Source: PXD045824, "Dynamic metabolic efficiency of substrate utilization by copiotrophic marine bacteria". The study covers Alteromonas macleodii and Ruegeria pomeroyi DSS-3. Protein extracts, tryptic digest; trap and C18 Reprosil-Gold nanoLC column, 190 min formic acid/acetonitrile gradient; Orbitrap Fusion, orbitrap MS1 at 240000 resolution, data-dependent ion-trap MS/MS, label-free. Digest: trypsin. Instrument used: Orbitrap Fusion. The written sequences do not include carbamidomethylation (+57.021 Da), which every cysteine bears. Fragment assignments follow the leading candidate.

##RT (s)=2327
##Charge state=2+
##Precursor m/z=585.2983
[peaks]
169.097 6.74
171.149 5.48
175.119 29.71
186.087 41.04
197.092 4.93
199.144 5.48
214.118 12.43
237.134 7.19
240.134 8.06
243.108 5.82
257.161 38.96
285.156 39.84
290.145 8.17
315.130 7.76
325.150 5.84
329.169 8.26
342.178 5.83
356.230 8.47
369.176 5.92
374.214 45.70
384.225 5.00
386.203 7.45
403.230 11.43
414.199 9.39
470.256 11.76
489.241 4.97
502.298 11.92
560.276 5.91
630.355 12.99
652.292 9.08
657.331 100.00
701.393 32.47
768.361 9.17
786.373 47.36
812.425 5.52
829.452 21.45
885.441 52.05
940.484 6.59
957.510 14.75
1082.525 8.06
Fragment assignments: 175.119 (y1 +R), 374.214 (y4 +GAA), 489.241 (y5 +D), 560.276 (y6 +A), 657.331 (y7 +P), 329.169 (y7^2), 786.373 (y8 +E), 885.441 (y9 +V), 186.087 (b3 +GGA), 285.156 (b4 +V), 384.225 (b5 +V), 768.361 (y8-H2O), 257.161 (a4), 356.230 (a5), 169.097 (int. PA), 171.149 (int. VV-CO), 199.144 (int. VV), 315.130 (int. ADGA)
Top hit: GGAVVEPADGAAR
Certainty: near certain
Modifications: none | Elemental formula: C48H80N16O18 | Theoretical neutral mass: 1168.5836 Da | Error: -1.4 ppm | Intensity explained: 67% | Cleavages seen: 8 of 12 | From protein: ABC transporter, permease protein (SPO1786, Q5LSI2) | Position in protein: 63-75 | Organism: Ruegeria pomeroyi